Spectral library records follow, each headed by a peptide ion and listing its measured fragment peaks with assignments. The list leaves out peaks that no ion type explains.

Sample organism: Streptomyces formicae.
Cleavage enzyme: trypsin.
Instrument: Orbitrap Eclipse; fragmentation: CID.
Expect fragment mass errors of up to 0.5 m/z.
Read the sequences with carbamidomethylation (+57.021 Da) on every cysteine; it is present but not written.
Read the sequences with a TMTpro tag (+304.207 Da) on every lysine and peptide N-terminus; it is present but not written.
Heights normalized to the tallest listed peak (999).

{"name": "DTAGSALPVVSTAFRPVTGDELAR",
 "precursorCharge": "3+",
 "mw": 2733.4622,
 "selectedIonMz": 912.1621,
 "mz_values": [359.3, 420.2, 488.3, 489.3, 521.3, 592.2, 779.4, 807.5, 808.4, 889.4, 920.5, 921.5, 957.5, 1038.0, 1044.0, 1072.6, 1108.0, 1124.6, 1158.6, 1243.6, 1245.6, 1260.6, 1281.1],
 "intensity_values": [162, 182, 392, 115, 65, 65, 177, 178, 91, 80, 233, 84, 230, 69, 70, 168, 174, 999, 956, 103, 161, 82, 362],
 "ann": ["y3", "b1", "y4", "y4 iso1", "b2", "b3", "a6", "b6", "b6 iso1", "b15^2+", "b7", "b7 iso1", "y9", "b18^2+", "y20^2+", "y21^2+", "y22^2+", "b20^2+", "y23^2+", "y11-NH3", "b22^2+", "y11", "b23^2+"]}
Confidence: confident

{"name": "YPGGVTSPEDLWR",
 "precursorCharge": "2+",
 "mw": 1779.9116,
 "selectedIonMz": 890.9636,
 "mz_values": [440.2, 468.3, 474.3, 589.3, 679.2, 778.4, 815.3, 882.0, 902.3, 966.4, 1003.4, 1102.5, 1159.6, 1160.5, 1192.5, 1295.6, 1307.6, 1313.6, 1314.5, 1420.7, 1606.7],
 "intensity_values": [124, 387, 107, 44, 20, 44, 39, 41, 31, 56, 58, 21, 30, 11, 38, 24, 155, 999, 187, 30, 31],
 "ann": ["a1", "b1", "y3", "y4", "b4", "b5", "y6", "precursor-H2O^2+", "y7", "b7", "y8", "y9", "y10", "y10 iso1", "b9", "y12-H2O", "b10", "y12", "y12 iso1", "b11", "b12"]}
Confidence: confident

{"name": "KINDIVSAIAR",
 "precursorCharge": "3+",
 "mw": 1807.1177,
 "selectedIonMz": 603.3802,
 "mz_values": [369.3, 425.8, 482.8, 517.4, 540.3, 596.9, 597.8, 616.3, 646.4, 681.0, 689.9, 716.5, 725.5, 729.5, 730.5, 781.9, 817.6, 844.5, 958.5, 959.4, 1071.6],
 "intensity_values": [146, 179, 136, 61, 999, 77, 238, 87, 151, 59, 73, 107, 261, 547, 165, 138, 228, 61, 105, 44, 119],
 "ann": ["b1^2+", "b2^2+", "b3^2+", "y5", "b4^2+", "b5^2+", "precursor-H2O^3+", "y6", "b6^2+", "b7-H2O^2+", "b7^2+", "b8-H2O^2+", "b8^2+", "y7", "y7 iso1", "b9^2+", "b10^2+", "y8", "y9", "y9 iso1", "y10"]}
Confidence: confident

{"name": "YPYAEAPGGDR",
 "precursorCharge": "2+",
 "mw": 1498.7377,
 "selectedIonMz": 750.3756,
 "mz_values": [440.3, 468.3, 469.3, 484.3, 501.2, 572.2, 573.3, 728.5, 729.4, 741.4, 772.3, 799.4, 928.5, 929.5, 935.4, 999.5, 1032.5, 1033.5, 1325.7, 1326.6],
 "intensity_values": [182, 559, 30, 36, 80, 277, 23, 97, 27, 117, 44, 41, 267, 20, 22, 181, 999, 143, 135, 23],
 "ann": ["a1", "b1", "b1 iso1", "y5-NH3", "y5", "y6", "y6 iso1", "b3", "b3 iso1", "precursor-H2O^2+", "y8", "b4", "b5", "b5 iso1", "y9", "b6", "y10", "y10 iso1", "b10", "b10 iso1"]}
Confidence: confident